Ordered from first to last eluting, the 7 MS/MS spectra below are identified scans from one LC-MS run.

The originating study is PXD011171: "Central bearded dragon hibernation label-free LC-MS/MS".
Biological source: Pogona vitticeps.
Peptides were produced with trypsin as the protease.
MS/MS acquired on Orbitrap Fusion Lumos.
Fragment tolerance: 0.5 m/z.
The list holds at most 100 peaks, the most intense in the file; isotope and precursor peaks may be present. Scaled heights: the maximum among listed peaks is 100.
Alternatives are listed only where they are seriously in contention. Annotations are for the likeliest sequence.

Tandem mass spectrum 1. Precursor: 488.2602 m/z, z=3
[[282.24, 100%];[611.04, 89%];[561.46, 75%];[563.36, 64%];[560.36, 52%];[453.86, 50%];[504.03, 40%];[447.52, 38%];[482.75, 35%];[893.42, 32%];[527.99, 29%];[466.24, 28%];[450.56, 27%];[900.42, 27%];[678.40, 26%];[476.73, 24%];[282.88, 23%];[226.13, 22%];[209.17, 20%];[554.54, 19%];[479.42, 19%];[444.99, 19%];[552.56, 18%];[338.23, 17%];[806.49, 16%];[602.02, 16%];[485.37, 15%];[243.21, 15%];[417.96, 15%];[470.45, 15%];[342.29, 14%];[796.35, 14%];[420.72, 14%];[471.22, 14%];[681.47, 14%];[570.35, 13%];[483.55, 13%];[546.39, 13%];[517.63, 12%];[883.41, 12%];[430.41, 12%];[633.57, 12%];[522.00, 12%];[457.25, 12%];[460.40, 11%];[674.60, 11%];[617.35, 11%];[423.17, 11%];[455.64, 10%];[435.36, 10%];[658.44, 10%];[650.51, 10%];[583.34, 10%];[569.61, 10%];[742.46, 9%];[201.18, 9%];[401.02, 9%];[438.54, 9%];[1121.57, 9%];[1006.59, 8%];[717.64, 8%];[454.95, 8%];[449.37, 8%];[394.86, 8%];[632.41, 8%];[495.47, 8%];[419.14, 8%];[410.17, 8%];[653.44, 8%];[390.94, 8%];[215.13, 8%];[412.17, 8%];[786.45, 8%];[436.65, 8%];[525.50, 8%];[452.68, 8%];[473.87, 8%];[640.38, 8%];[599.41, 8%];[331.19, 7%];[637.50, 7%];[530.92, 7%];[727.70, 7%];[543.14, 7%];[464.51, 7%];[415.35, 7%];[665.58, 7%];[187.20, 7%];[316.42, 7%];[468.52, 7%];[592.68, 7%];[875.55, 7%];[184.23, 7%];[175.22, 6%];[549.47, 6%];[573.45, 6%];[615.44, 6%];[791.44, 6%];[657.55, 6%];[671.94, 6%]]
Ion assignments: y1 +R = 175.22, y2 +Y = 338.23, y3 +K = 466.24, y4 +P = 563.36, y4 2+ = 282.24, y5 +D = 678.40, y6 +Q = 806.49, y7 +S = 893.42, y7 2+ = 447.52, y8 +L = 1006.59, y8 2+ = 504.03, y9 +D = 1121.57, y9 2+ = 561.46, y10 2+ +V = 611.04, b2 +NK = 243.21, b3 +V = 342.29, b4 +D = 457.25, b5 +L = 570.35, b8 +SQD = 900.42, b2-NH3 = 226.13, b6-NH3 = 640.38, a2 = 215.13, y11 3+ or b8 2+ = 450.56
Putative IDs: {"NKVDLSQDPKYR": "99%"}
Order not fixed by the main ion series: N1-K2

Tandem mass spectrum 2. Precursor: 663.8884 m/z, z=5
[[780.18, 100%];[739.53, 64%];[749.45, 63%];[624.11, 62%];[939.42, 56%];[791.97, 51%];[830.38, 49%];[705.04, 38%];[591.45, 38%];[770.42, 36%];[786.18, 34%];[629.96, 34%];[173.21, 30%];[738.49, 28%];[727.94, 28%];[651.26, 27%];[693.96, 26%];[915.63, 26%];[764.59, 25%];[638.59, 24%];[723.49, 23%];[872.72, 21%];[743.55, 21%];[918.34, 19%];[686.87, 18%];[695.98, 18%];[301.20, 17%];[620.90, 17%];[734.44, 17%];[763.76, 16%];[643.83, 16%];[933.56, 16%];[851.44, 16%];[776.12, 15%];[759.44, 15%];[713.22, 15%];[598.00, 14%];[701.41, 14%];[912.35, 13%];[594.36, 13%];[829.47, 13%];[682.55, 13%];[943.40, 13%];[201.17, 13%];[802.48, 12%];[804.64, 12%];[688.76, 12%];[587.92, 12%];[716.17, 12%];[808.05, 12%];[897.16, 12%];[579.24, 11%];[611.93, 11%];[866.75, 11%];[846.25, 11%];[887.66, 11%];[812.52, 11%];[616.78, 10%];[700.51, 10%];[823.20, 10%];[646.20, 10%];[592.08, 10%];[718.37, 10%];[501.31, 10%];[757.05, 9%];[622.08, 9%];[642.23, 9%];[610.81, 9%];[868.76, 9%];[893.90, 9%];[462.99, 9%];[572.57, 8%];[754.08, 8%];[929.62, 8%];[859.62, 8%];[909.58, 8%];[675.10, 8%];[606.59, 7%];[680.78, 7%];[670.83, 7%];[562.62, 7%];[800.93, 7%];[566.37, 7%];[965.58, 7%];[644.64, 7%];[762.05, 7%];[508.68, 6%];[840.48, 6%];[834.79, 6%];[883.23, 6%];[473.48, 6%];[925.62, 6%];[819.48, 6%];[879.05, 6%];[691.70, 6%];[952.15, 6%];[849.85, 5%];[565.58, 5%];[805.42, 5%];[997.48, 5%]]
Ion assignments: y5 = 713.22, y7 +FH = 997.48, y9 2+ +TC[+57.0215] = 629.96, y10 2+ +K = 693.96, y17 3+ = 749.45, y18 3+ +Q = 791.97, y22 3+ = 939.42, b2 +TV = 201.17, b4 +YH = 501.31, b6 +AE = 701.41, b7 +E = 830.38, b8 +I = 943.40, b13 2+ = 780.18, b15 2+ +SF = 897.16, b16 2+ +H = 965.58, a2 = 173.21
Putative IDs: {"TVYHAEEIQC[+57.0215]NGRSFHKTC[+57.0215]FHC[+57.0215]M[+15.9949]AC[+57.0215]R": "99%"}
Order not fixed by the main ion series: T1-V2, Y3-H4, A5-E6, C10-R13, S14-F15, T18-C19, F20-H21, C22-R26

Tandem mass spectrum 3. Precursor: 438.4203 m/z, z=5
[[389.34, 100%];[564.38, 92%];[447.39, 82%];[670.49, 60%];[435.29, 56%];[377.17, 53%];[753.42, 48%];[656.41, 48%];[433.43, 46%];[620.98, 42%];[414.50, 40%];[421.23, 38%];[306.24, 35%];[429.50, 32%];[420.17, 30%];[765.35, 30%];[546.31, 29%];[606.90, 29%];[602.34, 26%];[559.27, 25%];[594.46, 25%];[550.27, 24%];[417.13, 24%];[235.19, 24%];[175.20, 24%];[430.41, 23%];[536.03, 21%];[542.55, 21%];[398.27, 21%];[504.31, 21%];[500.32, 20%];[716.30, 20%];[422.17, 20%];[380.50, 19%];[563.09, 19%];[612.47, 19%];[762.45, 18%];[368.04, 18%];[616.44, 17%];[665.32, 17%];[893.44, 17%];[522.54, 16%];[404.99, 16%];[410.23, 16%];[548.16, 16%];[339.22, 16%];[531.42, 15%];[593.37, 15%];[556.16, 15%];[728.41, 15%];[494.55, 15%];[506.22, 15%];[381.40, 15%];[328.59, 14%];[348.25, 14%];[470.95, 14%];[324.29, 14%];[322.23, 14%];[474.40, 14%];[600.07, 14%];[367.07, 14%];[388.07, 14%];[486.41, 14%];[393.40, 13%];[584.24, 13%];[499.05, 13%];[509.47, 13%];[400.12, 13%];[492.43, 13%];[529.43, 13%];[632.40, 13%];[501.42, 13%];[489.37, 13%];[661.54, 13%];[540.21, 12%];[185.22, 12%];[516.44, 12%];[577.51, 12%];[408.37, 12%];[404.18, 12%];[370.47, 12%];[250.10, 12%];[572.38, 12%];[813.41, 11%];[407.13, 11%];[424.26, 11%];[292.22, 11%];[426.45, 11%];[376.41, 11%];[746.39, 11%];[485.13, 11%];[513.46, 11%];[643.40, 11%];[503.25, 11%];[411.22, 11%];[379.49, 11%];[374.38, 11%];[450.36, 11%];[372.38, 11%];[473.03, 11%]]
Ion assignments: y1 +R = 175.20, y2 +M = 306.24, y3 +E = 435.29, y5 +TE = 665.32, y9 2+ = 531.42, y10 2+ +H = 600.07, b2 +KY = 292.22, b4 +AG = 420.17, b8 = 893.44, b11 2+ +PHL = 620.98, b11 3+ = 414.50, b12 2+ +V = 670.49, b14 2+ +PS = 762.45, y4-H2O = 546.31, b5-NH3 = 504.31, b6-NH3 = 632.40, b14-H2O 2+ = 753.42, b8 2+ or b12 3+ = 447.39, y4 or b10 2+ = 564.38
Putative IDs: {"KYAGTKEDPHLVPSTEEMR": "99%"}
Order not fixed by the main ion series: K1-Y2, A3-G4, T5-D8, P13-S14, T15-E16

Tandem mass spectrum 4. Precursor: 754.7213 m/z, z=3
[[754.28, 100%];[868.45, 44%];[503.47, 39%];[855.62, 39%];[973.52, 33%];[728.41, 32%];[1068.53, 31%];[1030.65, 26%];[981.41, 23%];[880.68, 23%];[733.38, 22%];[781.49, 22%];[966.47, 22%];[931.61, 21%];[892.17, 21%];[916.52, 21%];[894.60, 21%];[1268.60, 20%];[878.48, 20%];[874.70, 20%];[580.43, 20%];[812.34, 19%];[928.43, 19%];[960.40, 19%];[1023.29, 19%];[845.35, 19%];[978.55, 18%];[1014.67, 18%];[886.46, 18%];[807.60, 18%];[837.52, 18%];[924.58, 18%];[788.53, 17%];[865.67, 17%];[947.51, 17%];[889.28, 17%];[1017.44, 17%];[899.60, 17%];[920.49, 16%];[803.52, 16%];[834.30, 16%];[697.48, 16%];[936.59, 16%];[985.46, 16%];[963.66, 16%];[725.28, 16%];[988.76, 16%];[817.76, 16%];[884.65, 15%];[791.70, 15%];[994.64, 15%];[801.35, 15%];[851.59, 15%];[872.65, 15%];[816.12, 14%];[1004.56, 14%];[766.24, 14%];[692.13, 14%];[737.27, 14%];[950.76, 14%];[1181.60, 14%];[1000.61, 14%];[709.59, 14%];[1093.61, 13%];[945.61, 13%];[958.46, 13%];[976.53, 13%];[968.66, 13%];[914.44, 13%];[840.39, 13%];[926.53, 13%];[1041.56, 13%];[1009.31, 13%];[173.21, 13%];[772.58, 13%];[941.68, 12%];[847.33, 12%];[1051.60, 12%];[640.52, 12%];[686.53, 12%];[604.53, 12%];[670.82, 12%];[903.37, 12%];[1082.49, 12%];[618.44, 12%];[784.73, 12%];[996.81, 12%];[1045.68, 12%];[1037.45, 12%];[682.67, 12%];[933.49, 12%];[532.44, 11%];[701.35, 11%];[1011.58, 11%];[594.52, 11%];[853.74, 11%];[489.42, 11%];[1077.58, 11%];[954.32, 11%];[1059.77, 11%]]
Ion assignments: y5 = 503.47, y6 +D = 618.44, y7 +Y = 781.49, y8 +S = 868.45, y9 +I = 981.41, y10 +S = 1068.53, y11 +L = 1181.60, y12 +S = 1268.60, y17 2+ = 892.17, y18 2+ +Y = 973.52, y19 2+ +K = 1037.45, b9 = 994.64, b16 2+ = 880.68, b19 2+ +PST = 1023.29, b19 3+ = 682.67, b10-H2O 2+ = 532.44
Putative IDs: {"STKYDASLKSLSISYDPSTAK": "99%"}
Order not fixed by the main ion series: S1-T2, D5-K9, P17-T19, A20-K21

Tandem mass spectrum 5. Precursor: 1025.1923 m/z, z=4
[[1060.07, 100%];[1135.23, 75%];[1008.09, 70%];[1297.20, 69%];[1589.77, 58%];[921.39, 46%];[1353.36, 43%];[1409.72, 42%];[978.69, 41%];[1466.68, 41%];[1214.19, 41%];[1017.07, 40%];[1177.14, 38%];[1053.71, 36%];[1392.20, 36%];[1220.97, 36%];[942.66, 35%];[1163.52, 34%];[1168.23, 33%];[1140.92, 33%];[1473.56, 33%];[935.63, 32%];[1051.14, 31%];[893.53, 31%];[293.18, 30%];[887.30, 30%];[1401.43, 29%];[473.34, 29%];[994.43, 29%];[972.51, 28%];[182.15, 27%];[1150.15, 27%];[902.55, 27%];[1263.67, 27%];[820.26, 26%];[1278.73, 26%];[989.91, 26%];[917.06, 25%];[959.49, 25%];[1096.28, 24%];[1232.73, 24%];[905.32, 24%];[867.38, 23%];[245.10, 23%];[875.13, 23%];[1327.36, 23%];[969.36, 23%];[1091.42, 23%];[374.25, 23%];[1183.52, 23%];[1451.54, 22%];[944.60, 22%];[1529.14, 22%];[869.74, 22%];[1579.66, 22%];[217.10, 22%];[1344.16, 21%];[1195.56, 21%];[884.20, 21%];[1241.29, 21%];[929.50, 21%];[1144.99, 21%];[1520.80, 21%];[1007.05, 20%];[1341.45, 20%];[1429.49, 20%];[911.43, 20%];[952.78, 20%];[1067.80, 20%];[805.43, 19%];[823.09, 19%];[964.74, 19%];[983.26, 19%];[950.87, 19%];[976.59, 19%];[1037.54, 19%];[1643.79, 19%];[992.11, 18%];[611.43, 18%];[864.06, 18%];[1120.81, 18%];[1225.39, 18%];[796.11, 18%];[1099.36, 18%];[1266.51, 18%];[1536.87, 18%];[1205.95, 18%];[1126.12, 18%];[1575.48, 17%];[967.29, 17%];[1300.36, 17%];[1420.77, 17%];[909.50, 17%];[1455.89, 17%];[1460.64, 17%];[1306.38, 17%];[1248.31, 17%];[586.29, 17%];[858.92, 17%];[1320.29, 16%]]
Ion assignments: y1 +Y = 182.15, y7 = 921.39, y15 2+ = 929.50, y24 3+ = 978.69, b2 +LM = 245.10, b3 +E = 374.25, b4 +V = 473.34, b5 +L = 586.29, b7 +YA = 820.26, b17 2+ = 1008.09, b21 2+ = 1214.19, b22 2+ +E = 1278.73, b24 2+ +QV = 1392.20, b25 2+ +H = 1460.64, b26 3+ +E = 1017.07, b27 3+ +Q = 1060.07, b29 3+ +PQ = 1135.23, b33 3+ = 1306.38, a2 = 217.10
Putative IDs: {"LMEVLYASEEHESHTEEPEGEEQVHEQPQQQEEY": "99%"}
Order not fixed by the main ion series: L1-M2, Y6-A7, S8-E10, H11-E17, P18-E19, G20-E21, Q23-V24, P28-Q29, Q30-E33

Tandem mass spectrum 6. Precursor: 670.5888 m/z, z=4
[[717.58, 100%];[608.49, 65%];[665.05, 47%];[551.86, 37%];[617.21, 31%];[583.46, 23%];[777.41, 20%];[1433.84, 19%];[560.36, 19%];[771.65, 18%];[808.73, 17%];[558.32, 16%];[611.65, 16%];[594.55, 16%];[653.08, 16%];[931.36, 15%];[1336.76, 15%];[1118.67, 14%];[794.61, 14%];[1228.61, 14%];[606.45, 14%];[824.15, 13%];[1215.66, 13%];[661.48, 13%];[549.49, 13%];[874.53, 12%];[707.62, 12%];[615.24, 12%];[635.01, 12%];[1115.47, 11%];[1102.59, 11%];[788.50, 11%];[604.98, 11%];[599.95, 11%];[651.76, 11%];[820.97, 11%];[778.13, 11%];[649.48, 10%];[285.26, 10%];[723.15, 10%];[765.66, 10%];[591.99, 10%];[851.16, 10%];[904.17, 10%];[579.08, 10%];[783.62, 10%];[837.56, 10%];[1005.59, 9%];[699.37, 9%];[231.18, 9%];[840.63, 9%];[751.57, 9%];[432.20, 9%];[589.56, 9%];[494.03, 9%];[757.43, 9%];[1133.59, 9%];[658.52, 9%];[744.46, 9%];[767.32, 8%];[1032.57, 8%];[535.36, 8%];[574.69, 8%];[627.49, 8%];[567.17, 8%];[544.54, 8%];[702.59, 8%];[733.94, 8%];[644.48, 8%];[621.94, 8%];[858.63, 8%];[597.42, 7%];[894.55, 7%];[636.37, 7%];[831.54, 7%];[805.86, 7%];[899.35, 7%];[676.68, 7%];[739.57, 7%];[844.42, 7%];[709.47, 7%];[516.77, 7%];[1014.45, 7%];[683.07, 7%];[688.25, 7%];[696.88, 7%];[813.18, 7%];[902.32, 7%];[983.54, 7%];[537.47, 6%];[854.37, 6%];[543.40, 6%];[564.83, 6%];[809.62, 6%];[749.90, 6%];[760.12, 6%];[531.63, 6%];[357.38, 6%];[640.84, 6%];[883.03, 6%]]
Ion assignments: y12 = 1336.76, y13 +P = 1433.84, y13 2+ = 717.58, y18 2+ = 983.54, y20 3+ +GP = 707.62, b2 +FH = 285.26, b3 +F = 432.20, b4 +Q = 560.36, b5 +G = 617.21, b7 +PC[+57.0215] = 874.53, b8 +G = 931.36, b10 +TT = 1133.59, b15 2+ = 813.18, b21 3+ = 783.62, y17-H2O 2+ = 894.55, b9-H2O = 1014.45, b11-H2O = 1228.61
Putative IDs: {"FHFQGPC[+57.0215]GTTLPPALARHETELIS": "99%"}
Order not fixed by the main ion series: F1-H2, P13-L15, A16-E21, L22-S24

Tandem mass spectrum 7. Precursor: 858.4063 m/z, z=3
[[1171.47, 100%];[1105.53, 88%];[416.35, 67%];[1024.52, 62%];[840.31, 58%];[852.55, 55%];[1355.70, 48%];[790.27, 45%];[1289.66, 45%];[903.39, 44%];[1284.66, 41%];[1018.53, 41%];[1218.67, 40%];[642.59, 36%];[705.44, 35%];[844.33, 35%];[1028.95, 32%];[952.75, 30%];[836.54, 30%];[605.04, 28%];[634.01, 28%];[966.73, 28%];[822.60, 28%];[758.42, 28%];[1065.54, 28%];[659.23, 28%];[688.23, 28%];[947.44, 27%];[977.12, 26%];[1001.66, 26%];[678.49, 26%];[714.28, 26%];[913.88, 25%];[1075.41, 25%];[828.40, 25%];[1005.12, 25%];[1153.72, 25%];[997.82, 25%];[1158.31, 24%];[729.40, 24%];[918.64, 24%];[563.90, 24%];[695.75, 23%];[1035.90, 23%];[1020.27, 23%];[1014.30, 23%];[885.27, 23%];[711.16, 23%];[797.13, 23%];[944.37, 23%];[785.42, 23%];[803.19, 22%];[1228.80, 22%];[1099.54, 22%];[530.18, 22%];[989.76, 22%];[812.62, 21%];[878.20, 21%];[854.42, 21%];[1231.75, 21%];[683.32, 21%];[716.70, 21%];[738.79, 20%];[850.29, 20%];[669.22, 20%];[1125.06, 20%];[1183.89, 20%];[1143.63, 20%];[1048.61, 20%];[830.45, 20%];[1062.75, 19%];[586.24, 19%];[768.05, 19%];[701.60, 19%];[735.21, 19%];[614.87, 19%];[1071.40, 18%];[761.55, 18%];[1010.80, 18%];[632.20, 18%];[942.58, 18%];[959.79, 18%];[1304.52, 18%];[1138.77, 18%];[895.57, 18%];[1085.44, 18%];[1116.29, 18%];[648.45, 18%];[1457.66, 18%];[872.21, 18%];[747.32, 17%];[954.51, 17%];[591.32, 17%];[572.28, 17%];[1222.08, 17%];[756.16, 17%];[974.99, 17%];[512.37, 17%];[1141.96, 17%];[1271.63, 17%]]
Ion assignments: y4 = 416.35, y7 +C[+57.0215]DV = 790.27, y8 +I = 903.39, y9 +D = 1018.53, y10 +S = 1105.53, y11 +L = 1218.67, y12 +A = 1289.66, b7 = 705.44, b10 +FGD = 1024.52, b11 +F = 1171.47, b12 +I = 1284.66, b13 +A = 1355.70, b13 2+ = 678.49
Putative IDs: {"GADRMSSFGDFIALSDIC[+57.0215]DVPTAK": "90%"}
Order not fixed by the main ion series: G1-S7, F8-D10, C18-V20, P21-K24